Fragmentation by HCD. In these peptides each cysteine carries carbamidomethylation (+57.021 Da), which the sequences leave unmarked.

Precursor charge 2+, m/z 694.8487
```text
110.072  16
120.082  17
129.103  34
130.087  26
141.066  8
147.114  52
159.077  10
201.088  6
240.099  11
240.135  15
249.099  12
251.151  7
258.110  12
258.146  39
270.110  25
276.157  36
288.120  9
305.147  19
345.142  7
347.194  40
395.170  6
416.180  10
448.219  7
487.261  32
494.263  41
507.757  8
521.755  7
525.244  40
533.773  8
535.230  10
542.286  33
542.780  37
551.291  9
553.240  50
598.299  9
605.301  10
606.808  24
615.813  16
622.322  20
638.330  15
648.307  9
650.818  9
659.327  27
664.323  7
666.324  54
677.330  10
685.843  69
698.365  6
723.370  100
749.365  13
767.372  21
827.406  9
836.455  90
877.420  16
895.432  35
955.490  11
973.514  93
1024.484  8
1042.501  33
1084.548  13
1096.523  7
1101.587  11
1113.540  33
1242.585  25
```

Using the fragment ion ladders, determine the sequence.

The precursor is at m/z 694.8487, its charge is 2+, and its neutral mass is 1387.683 Da.

Take water plus a proton (19.018) as the start and read the y series from the C-terminus:
y1 147.114: +128.096 = K
y2 276.157: +129.043 = E
y3 347.194: +71.037 = A
y4 494.263: +147.069 = F
y5 622.322: +128.059 = Q
y6 723.370: +101.048 = T
y7 836.455: +113.085 = L/I
y8 973.514: +137.059 = H
From the last y ion to the intact peptide (MH+): 415.18 = a gap (residues unknown)

b-ion series, N-terminus onward, starting at 1.007 (a proton):
b2 159.077: +158.070 = a gap consistent with A + S, or G + T
b3 288.120: +129.043 = E
b4 416.180: +128.060 = Q
b5 553.240: +137.060 = H
b6 666.324: +113.084 = L/I
b7 767.372: +101.048 = T
b8 895.432: +128.060 = Q
b9 1042.501: +147.069 = F
b10 1113.540: +71.039 = A
b11 1242.585: +129.045 = E
Subtracting water and the last b ion from MH+: 128.09 = K

So far the sequence reads [158.070]EQHLTQFAEK, with masses in place of the unread parts. Any L could be I.

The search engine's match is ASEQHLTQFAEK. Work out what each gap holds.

158.070: AS, 158.069 by calculation
Whole peptide: calculated 1387.673 Da, measured 1387.683.

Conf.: 99%
Matched peaks:
m/z 110.07: imm. H
m/z 120.08: imm. F
m/z 129.10: y1-H2O
m/z 130.09: y1-NH3
m/z 141.07: b2-H2O
m/z 147.11: y1
m/z 159.08: b2
m/z 201.09: internal AE
m/z 240.10: internal EQ-H2O
m/z 251.15: internal HL
m/z 258.11: internal EQ
m/z 258.15: y2-H2O
m/z 270.11: b3-H2O
m/z 276.16: y2
m/z 288.12: b3
m/z 345.14: internal SEQ
m/z 347.19: y3
m/z 395.17: internal EQH
m/z 416.18: b4
m/z 448.22: b8^2+
m/z 487.26: y8^2+
m/z 494.26: y4
m/z 521.76: b9^2+
m/z 525.24: a5
m/z 535.23: b5-H2O
m/z 542.29: y9-H2O^2+
m/z 542.78: y9-NH3^2+
m/z 551.29: y9^2+
m/z 553.24: b5
m/z 605.30: y5-NH3
m/z 606.81: y10-H2O^2+
m/z 615.81: y10^2+
m/z 622.32: y5
m/z 638.33: a6
m/z 648.31: b6-H2O
m/z 650.82: y11-NH3^2+
m/z 659.33: y11^2+
m/z 666.32: b6
m/z 685.84: precursor-H2O^2+
m/z 723.37: y6
m/z 749.37: b7-H2O
m/z 767.37: b7
m/z 836.46: y7
m/z 877.42: b8-H2O
m/z 895.43: b8
m/z 973.51: y8
m/z 1024.48: b9-H2O
m/z 1042.50: b9
m/z 1084.55: y9-NH3
m/z 1113.54: b10
m/z 1242.59: b11